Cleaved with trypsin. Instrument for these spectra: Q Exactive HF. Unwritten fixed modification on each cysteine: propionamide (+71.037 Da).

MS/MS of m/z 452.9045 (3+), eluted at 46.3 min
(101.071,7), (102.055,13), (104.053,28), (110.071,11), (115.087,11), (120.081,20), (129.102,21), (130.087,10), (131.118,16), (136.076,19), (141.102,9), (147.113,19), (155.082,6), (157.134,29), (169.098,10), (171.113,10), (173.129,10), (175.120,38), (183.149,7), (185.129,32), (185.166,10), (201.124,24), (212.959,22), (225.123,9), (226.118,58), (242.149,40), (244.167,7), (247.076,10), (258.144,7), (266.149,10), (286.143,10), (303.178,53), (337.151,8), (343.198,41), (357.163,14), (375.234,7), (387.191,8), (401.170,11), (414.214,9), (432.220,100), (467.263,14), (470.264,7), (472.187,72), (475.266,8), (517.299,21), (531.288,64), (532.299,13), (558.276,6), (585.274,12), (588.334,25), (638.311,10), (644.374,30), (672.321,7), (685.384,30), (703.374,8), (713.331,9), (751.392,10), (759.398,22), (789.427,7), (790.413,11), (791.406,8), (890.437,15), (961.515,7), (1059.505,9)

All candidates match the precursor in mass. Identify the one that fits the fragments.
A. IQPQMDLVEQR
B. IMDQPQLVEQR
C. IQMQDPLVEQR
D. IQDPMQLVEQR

Option A: IQPQMDLVEQR.

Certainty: confident
Peak identities:
101.071: Imm-Q
102.055: Imm-E
104.053: Imm-M
175.120: y_1
225.123: b_2-NH3
242.149: b_2
266.149: y_4²⁺
303.178: y_2
414.214: y_3-H2O
432.220: y_3
467.263: b_4
470.264: internal LVEQ
472.187: internal PQMD
531.288: y_4
558.276: y_9²⁺
585.274: internal PQMDL
644.374: y_5
713.331: b_6
759.398: y_6
890.437: y_7